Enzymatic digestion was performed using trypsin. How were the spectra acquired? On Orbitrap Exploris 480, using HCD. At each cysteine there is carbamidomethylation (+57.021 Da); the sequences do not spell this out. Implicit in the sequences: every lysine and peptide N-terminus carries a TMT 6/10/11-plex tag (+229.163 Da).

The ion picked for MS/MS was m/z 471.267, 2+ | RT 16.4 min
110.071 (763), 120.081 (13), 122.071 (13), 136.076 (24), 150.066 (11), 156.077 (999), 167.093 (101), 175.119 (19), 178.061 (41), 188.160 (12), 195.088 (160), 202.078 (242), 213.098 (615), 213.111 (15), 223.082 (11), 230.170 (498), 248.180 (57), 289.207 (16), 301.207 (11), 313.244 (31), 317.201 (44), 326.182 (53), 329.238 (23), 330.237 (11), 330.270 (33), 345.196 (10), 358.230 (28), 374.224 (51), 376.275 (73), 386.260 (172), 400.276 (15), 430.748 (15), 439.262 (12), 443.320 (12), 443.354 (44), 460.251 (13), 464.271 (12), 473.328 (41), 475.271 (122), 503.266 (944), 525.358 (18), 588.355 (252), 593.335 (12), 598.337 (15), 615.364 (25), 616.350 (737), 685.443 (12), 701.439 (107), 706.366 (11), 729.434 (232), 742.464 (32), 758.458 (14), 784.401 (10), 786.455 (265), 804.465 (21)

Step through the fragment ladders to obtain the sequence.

Taking the precursor at m/z 471.267 with its charge of 2+, we get a neutral mass of 940.519 Da.

y series | from C-terminus | start H2O + H+ (19.018):
y1 156.077: +137.059 = H
y2 213.098: +57.021 = G
y3 326.182: +113.084 = L/I
y4 439.262: +113.080 = L/I
Spacing between the final y ion and MH+: 502.26 = tentatively C(+57.02) + L/I, or S + W, after taking off the terminal +229.16, order unknown

b series, read from the N-terminus, beginning at a proton (1.007):
b1 317.201: +316.194 = S with the terminal +229.16
b2 374.224: +57.023 = G
b3 503.266: +129.042 = E
b4 616.350: +113.084 = L/I
b5 729.434: +113.084 = L/I
b6 786.455: +57.021 = G
Step from the final b ion to the whole peptide (MH+ - H2O): 137.06 = H

The peptide matched here is SGEIIGH; its mass is calculated as 940.518 Da. Telling L from I takes more than these masses.

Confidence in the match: very strong, 99%
Fragment annotation:
ion	m/z
H immonium	110.07
y1	156.08
y2-H2O	195.09
y2	213.10
intact tag	230.17
a1	289.21
b1	317.20
y3	326.18
b2	374.22
y4	439.26
a3	475.27
b3	503.27
a4	588.36
b4-H2O	598.34
b4	616.35
a5	701.44
b5	729.43
a6	758.46
b6	786.46